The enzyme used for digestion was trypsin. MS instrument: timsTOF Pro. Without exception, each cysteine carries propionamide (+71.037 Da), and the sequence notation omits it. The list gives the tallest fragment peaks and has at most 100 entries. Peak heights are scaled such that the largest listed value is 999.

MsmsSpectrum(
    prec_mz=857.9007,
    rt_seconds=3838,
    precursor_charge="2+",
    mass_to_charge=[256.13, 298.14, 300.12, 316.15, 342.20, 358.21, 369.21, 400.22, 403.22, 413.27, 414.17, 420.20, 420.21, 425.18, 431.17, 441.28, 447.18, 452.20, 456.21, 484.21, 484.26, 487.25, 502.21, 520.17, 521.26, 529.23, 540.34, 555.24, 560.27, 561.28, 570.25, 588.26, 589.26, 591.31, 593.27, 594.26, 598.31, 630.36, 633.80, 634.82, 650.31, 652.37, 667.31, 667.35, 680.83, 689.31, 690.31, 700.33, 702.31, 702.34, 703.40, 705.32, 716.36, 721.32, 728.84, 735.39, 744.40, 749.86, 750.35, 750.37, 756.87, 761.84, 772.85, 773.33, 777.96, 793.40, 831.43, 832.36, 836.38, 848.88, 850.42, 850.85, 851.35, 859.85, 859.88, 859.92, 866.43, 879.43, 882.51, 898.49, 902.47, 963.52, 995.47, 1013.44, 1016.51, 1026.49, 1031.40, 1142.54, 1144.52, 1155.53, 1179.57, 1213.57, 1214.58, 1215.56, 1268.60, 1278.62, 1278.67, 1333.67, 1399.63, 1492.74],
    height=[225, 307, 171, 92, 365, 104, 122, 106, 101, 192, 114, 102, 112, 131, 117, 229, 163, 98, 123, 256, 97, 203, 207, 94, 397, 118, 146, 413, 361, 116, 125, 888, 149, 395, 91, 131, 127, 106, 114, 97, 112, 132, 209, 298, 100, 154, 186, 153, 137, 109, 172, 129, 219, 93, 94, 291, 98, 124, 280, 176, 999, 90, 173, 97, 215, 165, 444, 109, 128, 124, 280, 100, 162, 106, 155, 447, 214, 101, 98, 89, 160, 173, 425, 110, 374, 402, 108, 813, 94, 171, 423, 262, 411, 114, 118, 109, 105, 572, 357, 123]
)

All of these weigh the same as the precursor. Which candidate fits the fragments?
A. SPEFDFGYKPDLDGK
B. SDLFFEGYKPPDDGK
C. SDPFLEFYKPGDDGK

Answer C: SDPFLEFYKPGDDGK.

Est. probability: 99%
Fragment ions: {"y13 2+": 756.87, "y6": 588.26, "y9": 1026.49, "b5": 560.27, "y7": 716.36, "internal PFLE": 487.25, "b12-NH3 2+": 690.31, "b3": 300.12, "y10": 1155.53, "b4": 447.18, "b6": 689.31, "b7": 836.38, "y6-H2O": 570.25, "p-H2O 2+": 848.88, "y11": 1268.60, "internal PFL": 358.21, "y8": 879.43, "y11 2+": 634.82}